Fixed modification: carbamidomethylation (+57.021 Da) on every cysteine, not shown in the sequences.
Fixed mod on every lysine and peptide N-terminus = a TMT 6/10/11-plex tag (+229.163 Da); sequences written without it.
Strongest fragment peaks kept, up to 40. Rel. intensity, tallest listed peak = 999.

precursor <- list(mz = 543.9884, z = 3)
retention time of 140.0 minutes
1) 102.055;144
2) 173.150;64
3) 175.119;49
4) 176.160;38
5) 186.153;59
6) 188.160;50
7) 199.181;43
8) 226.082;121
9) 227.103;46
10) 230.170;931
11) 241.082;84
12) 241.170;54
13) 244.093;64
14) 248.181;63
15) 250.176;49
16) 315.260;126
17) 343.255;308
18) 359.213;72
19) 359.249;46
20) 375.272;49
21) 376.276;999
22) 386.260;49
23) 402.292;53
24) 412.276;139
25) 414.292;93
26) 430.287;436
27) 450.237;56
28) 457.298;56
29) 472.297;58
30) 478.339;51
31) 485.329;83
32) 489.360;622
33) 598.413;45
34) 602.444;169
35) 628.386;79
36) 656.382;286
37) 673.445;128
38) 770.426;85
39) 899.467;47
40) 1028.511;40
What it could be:
- LSPENEELLK: secure
Precursor mass error: +2.6 ppm
Explained intensity: 79%
Backbone bonds with an ion: 8 of 9
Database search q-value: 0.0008
Species: Emiliania huxleyi
Annotation:
102.055,imm E
226.082,internal EN-H2O
227.103,internal PE
230.170,whole tag
244.093,internal EN
315.260,a1
343.255,b1
359.249,y1-NH3
376.276,y1
402.292,a2
412.276,b2-H2O
430.287,b2
489.360,y2
602.444,y3
628.386,a4
656.382,b4
770.426,b5
899.467,b6
1028.511,b7

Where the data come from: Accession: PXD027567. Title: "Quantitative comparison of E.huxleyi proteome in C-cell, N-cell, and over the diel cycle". Sample organism: Emiliania huxleyi. Cells sonicated in SDS buffer, FASP/on-filter tryptic digest, TMT labelling, C18 desalting; nanoLC (EASY-nLC 1000, C18, 4 h gradient) on Q Exactive HF. Cleavage enzyme: trypsin. Data were collected with HCD fragmentation on Q Exactive HF.